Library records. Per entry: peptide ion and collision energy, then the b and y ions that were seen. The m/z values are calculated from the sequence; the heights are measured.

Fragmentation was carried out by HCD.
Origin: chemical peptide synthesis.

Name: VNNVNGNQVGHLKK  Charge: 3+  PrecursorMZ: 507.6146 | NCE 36
(214.119 999) "b_2"
(582.372 874) "y_5"
(1094.607 555) "y_10"
(328.162 516) "b_3"
(147.113 500) "y_1"
(681.441 476) "y_6"
(547.807 410) "y_10 2+"
(980.564 335) "y_9"
(275.208 308) "y_2"
(388.292 275) "y_3"
(490.785 219) "y_9 2+"
(525.351 212) "y_4"
(597.341 161) "y_11 2+"
(923.542 122) "y_8"
(809.499 118) "y_7"
(654.363 116) "y_12 2+"
(1193.675 65) "y_11"
(462.275 56) "y_8 2+"
(711.384 53) "y_13 2+"
(567.276 38) "b_11 2+"

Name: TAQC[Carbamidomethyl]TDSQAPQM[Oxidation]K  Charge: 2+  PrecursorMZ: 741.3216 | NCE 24
(519.260 999) "y_4"
(655.279 517) "y_11 2+"
(963.384 344) "b_9"
(590.297 318) "y_5"
(1181.493 303) "y_10"
(1021.462 236) "y_9"
(301.151 165) "b_3"
(920.414 156) "y_8"
(892.346 124) "b_8"
(805.387 117) "y_7"
(461.181 113) "b_4"
(677.256 85) "b_6"
(147.113 74) "y_1"
(294.148 67) "y_2"
(173.092 67) "b_2"
(718.355 47) "y_6"

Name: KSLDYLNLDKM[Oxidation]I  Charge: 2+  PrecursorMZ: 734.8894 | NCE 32
(279.137 999) "y_2"
(444.245 580) "b_4"
(1062.547 530) "b_9"
(1190.642 470) "b_10"
(407.232 460) "y_3"
(720.393 361) "b_6"
(522.259 269) "y_4"
(607.309 269) "b_5"
(947.520 243) "b_8"
(216.134 224) "b_2"
(669.342 224) "b_11 2+"
(749.386 223) "y_6"
(834.436 187) "b_7"
(329.218 169) "b_3"
(635.343 143) "y_5"
(862.470 125) "y_7"
(1025.534 100) "y_8"
(1140.561 79) "y_9"
(1340.677 69) "y_11"
(1253.645 51) "y_10"
(132.102 39) "y_1"
(595.824 24) "b_10 2+"
(474.263 18) "b_8 2+"
(417.721 17) "b_7 2+"
(531.777 12) "b_9 2+"

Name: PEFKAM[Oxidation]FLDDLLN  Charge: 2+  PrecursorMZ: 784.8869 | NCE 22
(662.318 999) "b_11 2+"
(718.860 728) "b_12 2+"
(605.776 397) "b_10 2+"
(1323.629 143) "b_11"
(720.339 125) "b_6"
(246.145 117) "y_2"
(980.491 102) "b_8"
(227.103 89) "b_2"
(1210.545 82) "b_10"
(1095.518 78) "b_9"
(867.407 66) "b_7"
(502.266 63) "b_4"
(374.171 48) "b_3"
(548.263 43) "b_9 2+"
(573.303 40) "b_5"
(359.229 36) "y_3"
(589.283 34) "y_5"
(1342.671 32) "y_11"
(849.435 31) "y_7"
(133.061 20) "y_1"
(474.256 19) "y_4"
(1067.508 14) "y_9"
(1195.603 12) "y_10"
(702.367 12) "y_6"
(996.471 10) "y_8"
(490.749 9) "b_8 2+"

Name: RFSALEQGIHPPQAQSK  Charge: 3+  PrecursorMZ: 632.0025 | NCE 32
(755.405 999) "y_7"
(1002.537 501) "b_9"
(378.206 347) "y_7 2+"
(570.301 329) "b_10 2+"
(889.453 295) "b_8"
(1139.596 260) "b_10"
(658.352 248) "y_6"
(234.145 239) "y_2"
(147.113 192) "y_1"
(830.931 180) "b_15 2+"
(704.373 171) "b_6"
(766.902 170) "b_14 2+"
(446.735 162) "y_8 2+"
(731.383 157) "b_13 2+"
(575.330 136) "b_5"
(445.230 106) "b_8 2+"
(892.464 105) "y_8"
(874.447 97) "b_16 2+"
(618.828 70) "b_11 2+"
(462.246 60) "b_4"
(561.299 57) "y_5"
(832.431 48) "b_7"
(433.241 45) "y_4"
(329.680 44) "y_6 2+"
(352.690 40) "b_6 2+"
(1062.569 31) "y_10"
(660.339 27) "y_12 2+"
(531.788 24) "y_10 2+"
(362.203 21) "y_3"
(795.915 20) "y_15 2+"
(416.719 19) "b_7 2+"
(391.209 19) "b_3"
(595.817 18) "y_11 2+"

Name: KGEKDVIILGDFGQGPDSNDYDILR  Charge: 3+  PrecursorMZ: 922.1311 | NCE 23
(632.794 999) "y_11 2+"
(750.906 957) "b_14 2+"
(779.417 804) "b_15 2+"
(1264.580 728) "y_11"
(604.283 688) "y_10 2+"
(1207.559 562) "y_10"
(883.525 508) "b_8"
(941.434 422) "y_17 2+"
(770.441 401) "b_7"
(725.334 400) "y_13 2+"
(584.832 392) "b_11 2+"
(696.823 361) "y_12 2+"
(798.868 356) "y_14 2+"
(884.892 354) "y_16 2+"
(885.457 350) "b_17 2+"
(996.609 322) "b_9"
(995.479 307) "y_8"
(175.119 233) "y_1"
(1168.657 228) "b_11"
(908.447 220) "y_7"
(401.287 218) "y_3"
(288.203 181) "y_2"
(997.976 179) "y_18 2+"
(794.404 171) "y_6"
(679.377 166) "y_5"
(658.366 163) "b_12 2+"
(657.357 158) "b_6"
(516.314 147) "y_4"
(686.877 128) "b_13 2+"
(928.973 124) "b_18 2+"
(1110.506 113) "y_9"
(1295.637 107) "b_24 2+"
(498.808 105) "b_9 2+"
(1372.747 103) "b_13"
(1043.508 99) "b_20 2+"
(1053.630 97) "b_10"
(1315.726 96) "b_12"
(1125.040 79) "b_21 2+"
(985.995 68) "b_19 2+"
(442.266 62) "b_8 2+"
(1054.518 62) "y_19 2+"
(1239.095 62) "b_23 2+"
(443.261 56) "b_4"
(1182.553 52) "b_22 2+"
(1449.661 52) "y_13"
(1392.639 50) "y_12"

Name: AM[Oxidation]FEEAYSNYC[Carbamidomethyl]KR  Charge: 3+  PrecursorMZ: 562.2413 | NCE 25
(733.822 999) "y_11 2+"
(660.288 182) "y_10 2+"
(219.080 171) "b_2"
(595.767 127) "y_9 2+"
(827.383 75) "y_6"
(531.245 71) "y_8 2+"
(990.446 42) "y_7"
(807.340 36) "y_12 2+"
(740.351 30) "y_5"
(495.727 28) "y_7 2+"
(1061.483 26) "y_8"
(626.308 24) "y_4"
(414.195 24) "y_6 2+"
(366.148 22) "b_3"
(1190.526 20) "y_9"
(463.245 17) "y_3"
(695.271 14) "b_6"
(175.119 14) "y_1"
(495.191 9) "b_4"
(370.679 8) "y_5 2+"
(624.233 6) "b_5"
(313.658 5) "y_4 2+"
(303.214 3) "y_2"
(858.334 3) "b_7"

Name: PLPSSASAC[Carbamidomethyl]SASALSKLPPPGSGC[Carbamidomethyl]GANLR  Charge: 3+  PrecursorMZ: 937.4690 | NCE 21
(591.788 999) "y_12 2+"
(1182.568 727) "y_12"
(1300.620 719) "b_14"
(1300.631 719) "y_27 2+"
(814.919 455) "b_17 2+"
(211.144 293) "b_2"
(1628.831 176) "b_17"
(1085.516 174) "y_11"
(758.377 164) "b_16 2+"
(1129.554 135) "y_23 2+"
(863.446 117) "b_18 2+"
(1208.589 107) "y_25 2+"
(988.463 86) "y_10"
(1050.520 85) "y_21 2+"
(543.261 75) "y_11 2+"
(711.367 72) "b_8"
(891.470 71) "y_18 2+"
(648.330 59) "y_13 2+"
(1086.038 57) "y_22 2+"
(553.298 57) "b_6"
(1295.652 57) "y_13"
(395.229 54) "b_4"
(958.430 49) "b_10"

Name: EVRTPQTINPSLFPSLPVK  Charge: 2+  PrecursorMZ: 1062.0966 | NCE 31
(343.234 999) "y_3"
(640.403 522) "y_6"
(1039.553 238) "b_9"
(1483.790 197) "b_13"
(147.113 172) "y_1"
(925.510 163) "b_8"
(1336.722 153) "b_12"
(787.471 149) "y_7"
(456.318 106) "y_4"
(997.575 99) "y_18 2+"
(1084.640 96) "y_10"
(1780.959 77) "b_16"
(742.399 74) "b_13 2+"
(385.219 61) "b_3"
(486.267 57) "b_4"
(1198.683 56) "y_11"
(246.181 53) "y_2"
(1223.638 46) "b_11"
(711.378 34) "b_6"
(494.297 32) "y_9 2+"
(812.426 32) "b_7"
(668.865 32) "b_12 2+"
(612.323 32) "b_11 2+"
(520.280 31) "b_9 2+"
(900.555 18) "y_8"
(948.041 18) "y_17 2+"
(1136.606 16) "b_10"
(1667.875 16) "b_15"
(987.587 15) "y_9"
(890.983 9) "b_16 2+"
(543.350 9) "y_5"
(939.510 9) "b_17 2+"
(1412.815 8) "y_13"
(1637.926 8) "y_15"
(1311.767 7) "y_12"
(834.441 7) "b_15 2+"
(819.467 6) "y_15 2+"
(989.044 6) "b_18 2+"

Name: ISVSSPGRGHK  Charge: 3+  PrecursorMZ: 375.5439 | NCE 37
(825.433 999) "y_8"
(651.369 835) "y_6"
(326.188 312) "y_6 2+"
(738.401 286) "y_7"
(201.123 199) "b_2"
(147.113 170) "y_1"
(554.316 116) "y_5"
(369.704 115) "y_7 2+"
(341.193 88) "y_3"
(284.172 75) "y_2"

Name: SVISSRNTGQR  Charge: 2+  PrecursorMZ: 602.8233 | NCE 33
(187.108 999) "b_2"
(175.119 778) "y_1"
(1030.528 503) "b_10"
(509.773 250) "y_9 2+"
(300.192 237) "b_3"
(845.448 235) "b_8"
(575.290 220) "y_5"
(630.357 168) "b_6"
(902.469 155) "b_9"
(905.455 145) "y_8"

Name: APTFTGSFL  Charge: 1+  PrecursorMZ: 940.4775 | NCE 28
(518.261 999) "b_5"
(809.383 972) "b_8"
(662.314 957) "b_7"
(417.213 780) "b_4"
(575.282 633) "b_6"
(524.271 570) "y_5"
(270.145 564) "b_3"
(869.440 553) "y_8"
(671.340 470) "y_6"
(169.097 292) "b_2"
(279.170 269) "y_2"
(772.388 110) "y_7"
(366.202 83) "y_3"
(423.224 61) "y_4"

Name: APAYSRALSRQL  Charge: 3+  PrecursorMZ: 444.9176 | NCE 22
(582.828 999) "y_10 2+"
(631.354 386) "y_11 2+"
(547.309 238) "y_9 2+"
(169.097 112) "b_2"
(465.778 67) "y_8 2+"
(240.134 25) "b_3"
(503.294 14) "y_4"
(132.102 12) "y_1"
(323.669 8) "b_6 2+"
(687.415 5) "y_6"
(415.730 5) "b_8 2+"
(422.262 4) "y_7 2+"
(616.378 4) "y_5"
(403.198 4) "b_4"
(537.296 3) "b_10 2+"
(359.188 3) "b_7 2+"

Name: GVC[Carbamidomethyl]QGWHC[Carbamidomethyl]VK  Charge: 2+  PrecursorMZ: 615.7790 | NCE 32
(537.734 999) "y_8 2+"
(786.372 552) "y_6"
(543.271 533) "y_4"
(147.113 417) "y_1"
(1074.461 357) "y_8"
(406.212 238) "y_3"
(157.097 208) "b_2"
(914.430 197) "y_7"